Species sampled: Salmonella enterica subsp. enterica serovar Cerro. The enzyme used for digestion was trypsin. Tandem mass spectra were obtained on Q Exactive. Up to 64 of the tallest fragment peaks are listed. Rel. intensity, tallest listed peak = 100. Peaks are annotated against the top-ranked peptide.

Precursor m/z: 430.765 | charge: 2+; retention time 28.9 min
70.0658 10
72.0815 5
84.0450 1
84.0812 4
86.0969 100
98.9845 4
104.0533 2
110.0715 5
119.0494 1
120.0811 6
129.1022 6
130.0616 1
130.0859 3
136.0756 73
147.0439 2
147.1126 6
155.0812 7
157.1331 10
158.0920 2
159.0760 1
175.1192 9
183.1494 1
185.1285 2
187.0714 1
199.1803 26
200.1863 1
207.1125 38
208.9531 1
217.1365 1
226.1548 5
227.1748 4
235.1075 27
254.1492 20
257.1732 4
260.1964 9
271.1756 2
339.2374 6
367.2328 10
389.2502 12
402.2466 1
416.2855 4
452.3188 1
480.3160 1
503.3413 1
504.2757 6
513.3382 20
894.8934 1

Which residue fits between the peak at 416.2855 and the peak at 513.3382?
Measured gap 97.0527 versus residue mass 97.0528: a match to proline (P).

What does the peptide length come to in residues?
Peptide length = 8 residues.

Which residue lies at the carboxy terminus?
K, that is, lysine.

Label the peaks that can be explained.
  70.0658 immonium P
  72.0815 immonium V
  84.0812 immonium K-NH3
  86.0969 immonium L/I
  129.1022 y1-H2O
  130.0859 y1-NH3
  136.0756 immonium Y
  147.1126 y1
  155.0812 int PG
  157.1331 int AL-CO
  185.1285 int AL
  207.1125 a2
  235.1075 b2
  254.1492 int PGV
  257.1732 y5(2+)
  260.1964 y2
  367.2328 int LPGV
  416.2855 y4
  513.3382 y5

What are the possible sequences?
- YALPGVIK (98%)

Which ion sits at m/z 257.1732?
Identity of m/z 257.1732: y5(2+) - the last 5 residues (PGVIK), charge 2+.

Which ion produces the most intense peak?
m/z 86.0969 corresponds to immonium L/I, i.e. the immonium ion of leucine or isoleucine.

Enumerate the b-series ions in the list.
b2.

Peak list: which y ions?
y1, y2, y4 and y5.